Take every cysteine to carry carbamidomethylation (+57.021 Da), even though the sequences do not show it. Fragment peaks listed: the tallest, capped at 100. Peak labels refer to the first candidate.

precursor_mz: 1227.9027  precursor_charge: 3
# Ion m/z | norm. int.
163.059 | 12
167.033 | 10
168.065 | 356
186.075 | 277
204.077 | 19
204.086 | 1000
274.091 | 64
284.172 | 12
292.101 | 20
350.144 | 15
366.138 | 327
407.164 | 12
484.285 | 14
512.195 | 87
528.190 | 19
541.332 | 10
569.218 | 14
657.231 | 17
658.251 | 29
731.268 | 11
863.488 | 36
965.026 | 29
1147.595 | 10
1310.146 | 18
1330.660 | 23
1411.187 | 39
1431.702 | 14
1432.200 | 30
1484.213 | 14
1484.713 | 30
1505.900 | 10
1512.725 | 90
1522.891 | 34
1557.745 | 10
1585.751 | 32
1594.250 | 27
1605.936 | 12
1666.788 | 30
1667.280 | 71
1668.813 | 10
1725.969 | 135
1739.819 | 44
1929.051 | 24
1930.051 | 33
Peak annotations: 284.172 y2 | 484.285 y4 | 541.332 b6 | 168.065 HexNAc-2H2O oxonium | 186.075 HexNAc-H2O oxonium | 204.086 HexNAc oxonium | 366.138 HexHexNAc oxonium | 512.195 HexHexNAcFuc oxonium | 528.190 Hex2HexNAc oxonium | 863.488 Y1²⁺ | 965.026 Y2²⁺ | 1522.891 Y0 | 1725.969 Y1 | 1929.051 Y2 | 1930.051 Y2 iso1
Call: VVTVAALGTNISIHK plus an N-glycan near 2159 Da; its composition is open, probability 0.90

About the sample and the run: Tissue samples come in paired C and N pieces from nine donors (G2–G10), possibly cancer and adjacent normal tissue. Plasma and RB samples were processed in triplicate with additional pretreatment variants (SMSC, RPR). The protease used was trypsin. The fragments were produced by HCD.